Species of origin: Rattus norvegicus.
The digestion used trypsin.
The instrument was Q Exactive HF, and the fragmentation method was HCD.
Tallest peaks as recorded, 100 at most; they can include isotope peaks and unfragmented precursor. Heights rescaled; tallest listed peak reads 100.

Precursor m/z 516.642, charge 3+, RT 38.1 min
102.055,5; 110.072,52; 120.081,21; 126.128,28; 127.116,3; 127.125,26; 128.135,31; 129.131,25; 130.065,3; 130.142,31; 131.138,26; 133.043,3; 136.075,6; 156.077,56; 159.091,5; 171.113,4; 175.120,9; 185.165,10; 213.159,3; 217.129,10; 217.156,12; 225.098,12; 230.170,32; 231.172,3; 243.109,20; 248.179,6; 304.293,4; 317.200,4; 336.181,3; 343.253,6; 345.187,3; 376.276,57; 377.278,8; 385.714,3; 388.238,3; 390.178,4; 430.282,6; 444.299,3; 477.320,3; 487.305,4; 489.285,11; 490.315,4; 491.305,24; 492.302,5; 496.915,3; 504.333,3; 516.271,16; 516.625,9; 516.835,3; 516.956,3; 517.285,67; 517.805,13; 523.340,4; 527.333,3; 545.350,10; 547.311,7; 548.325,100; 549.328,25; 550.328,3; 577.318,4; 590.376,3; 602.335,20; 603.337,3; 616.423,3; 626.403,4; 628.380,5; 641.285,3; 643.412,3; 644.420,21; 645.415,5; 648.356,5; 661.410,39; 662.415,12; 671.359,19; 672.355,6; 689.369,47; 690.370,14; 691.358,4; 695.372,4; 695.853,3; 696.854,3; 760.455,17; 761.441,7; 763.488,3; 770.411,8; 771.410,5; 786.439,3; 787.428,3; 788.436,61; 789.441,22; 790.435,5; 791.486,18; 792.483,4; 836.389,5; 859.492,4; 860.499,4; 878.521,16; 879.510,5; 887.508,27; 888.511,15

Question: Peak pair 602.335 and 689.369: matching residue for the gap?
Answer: Gap of 87.034 observed, consistent with residue mass 87.032 for serine (S).

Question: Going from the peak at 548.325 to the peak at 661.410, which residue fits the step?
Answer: Spacing 113.085 -> leucine or isoleucine (L/I), residue mass 113.084.

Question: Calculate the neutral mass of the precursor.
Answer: M = (m/z − 1.00728) × 3 = 1546.904 Da.

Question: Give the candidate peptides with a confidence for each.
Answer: (+229.16)-SIGDSVVIGDK(+229.16) 0.99

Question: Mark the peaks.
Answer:
reporter ion: 126.128
reporter ion: 127.125
reporter ion: 128.135
reporter ion: 129.131
reporter ion: 130.142
reporter ion: 131.138
internal IG: 171.113
internal VI-CO: 185.165
internal VI: 213.159
intact tag: 230.170
intact tag isotope: 231.172
b1+: 317.200
y1+: 376.276
y1+ isotope: 377.278
b2+: 430.282
b3+: 487.305
y2+: 491.305
y3+: 548.325
y3+ isotope: 549.328
y3+ 2nd isotope: 550.328
b4+: 602.335
b4+ isotope: 603.337
y4+: 661.410
y4+ isotope: 662.415
b5-H2O+: 671.359
b5+: 689.369
b5+ isotope: 690.370
b6+: 788.436
b6+ isotope: 789.441
b7+: 887.508
b7+ isotope: 888.511